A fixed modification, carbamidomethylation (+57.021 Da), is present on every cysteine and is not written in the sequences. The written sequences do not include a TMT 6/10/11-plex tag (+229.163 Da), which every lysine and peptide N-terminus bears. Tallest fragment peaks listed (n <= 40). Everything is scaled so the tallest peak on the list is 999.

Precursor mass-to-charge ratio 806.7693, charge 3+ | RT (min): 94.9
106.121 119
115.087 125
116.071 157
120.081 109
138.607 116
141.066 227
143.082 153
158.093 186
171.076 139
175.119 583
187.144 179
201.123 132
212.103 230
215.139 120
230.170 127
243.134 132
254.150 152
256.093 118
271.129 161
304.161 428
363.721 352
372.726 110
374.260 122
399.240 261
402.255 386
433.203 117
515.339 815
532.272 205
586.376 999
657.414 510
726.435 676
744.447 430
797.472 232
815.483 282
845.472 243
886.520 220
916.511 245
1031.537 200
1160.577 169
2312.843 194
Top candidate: TALAASAAASTLEDASLIVEER
Match confidence: 99%
Chemical formula: C100[13C]4H177N26[15N]O38
Precursor mass error: +0.3 ppm
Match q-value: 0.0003
Taxon: Drosophila melanogaster
Stretches of unproven order: T1-A2, A9-L12, S16-I18
Annotated peaks:
175.119 → y(1) +R
304.161 → y(2) +E
433.203 → y(3) +E
532.272 → y(4) +V
845.472 → y(7) +SLI
916.511 → y(8) +A
1031.537 → y(9) +D
1160.577 → y(10) +E
402.255 → b(2) +TA
515.339 → b(3) +L
586.376 → b(4) +A
657.414 → b(5) +A
744.447 → b(6) +S
815.483 → b(7) +A
886.520 → b(8) +A
158.093 → y(1)-NH3
726.435 → b(6)-H2O
797.472 → b(7)-H2O
374.260 → a(2)
115.087 → AA-CO internal
143.082 → AA internal
187.144 → TL-CO internal
201.123 → SL internal
215.139 → TL internal
243.134 → LE internal
230.170 → whole tag

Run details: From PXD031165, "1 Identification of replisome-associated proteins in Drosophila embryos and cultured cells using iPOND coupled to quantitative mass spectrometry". Organism: Drosophila melanogaster. Conditions of this sample: material: whole embryos; time: 3-5 h after egg laying (post-MZT); extract: iPOND streptavidin pull-down of EdU-labelled nascent chromatin; multiplexed conditions: EdU pulse and thymidine chase replicates. The digest was prepared with trypsin. The fragmentation method was HCD.